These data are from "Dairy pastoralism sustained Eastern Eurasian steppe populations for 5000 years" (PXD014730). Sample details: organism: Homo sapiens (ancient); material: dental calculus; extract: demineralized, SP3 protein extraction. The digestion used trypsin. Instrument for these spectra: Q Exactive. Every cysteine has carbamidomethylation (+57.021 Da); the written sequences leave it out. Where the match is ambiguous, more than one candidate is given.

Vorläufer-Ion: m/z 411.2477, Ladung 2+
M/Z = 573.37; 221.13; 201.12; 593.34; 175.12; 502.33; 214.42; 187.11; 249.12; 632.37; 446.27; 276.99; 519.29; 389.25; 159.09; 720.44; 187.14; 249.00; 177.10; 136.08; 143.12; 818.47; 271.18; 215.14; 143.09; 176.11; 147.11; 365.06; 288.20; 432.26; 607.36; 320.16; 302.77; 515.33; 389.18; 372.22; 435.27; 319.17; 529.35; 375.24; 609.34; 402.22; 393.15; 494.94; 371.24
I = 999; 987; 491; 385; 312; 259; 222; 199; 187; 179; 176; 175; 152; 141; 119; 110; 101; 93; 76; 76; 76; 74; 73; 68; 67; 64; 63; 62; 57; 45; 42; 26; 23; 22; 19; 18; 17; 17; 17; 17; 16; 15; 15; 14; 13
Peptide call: TFALTLR
Assignment confidence: confident
Formula: C38H64N10O10 | Monoisotopic mass: 820.4807 Da | Intensity explained: 53% | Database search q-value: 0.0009
Interpreted peaks: 175.12 [y1 +R], 288.20 [y2 +L], 389.25 [y3 +T], 502.33 [y4 +L], 573.37 [y5 +A], 720.44 [y6 +F], 249.12 [b2 +TF], 320.16 [b3 +A], 271.18 [y2-NH3], 371.24 [y3-H2O], 372.22 [y3-NH3], 221.13 [a2], 187.14 [int(LT-CO)], 215.14 [int(LT)]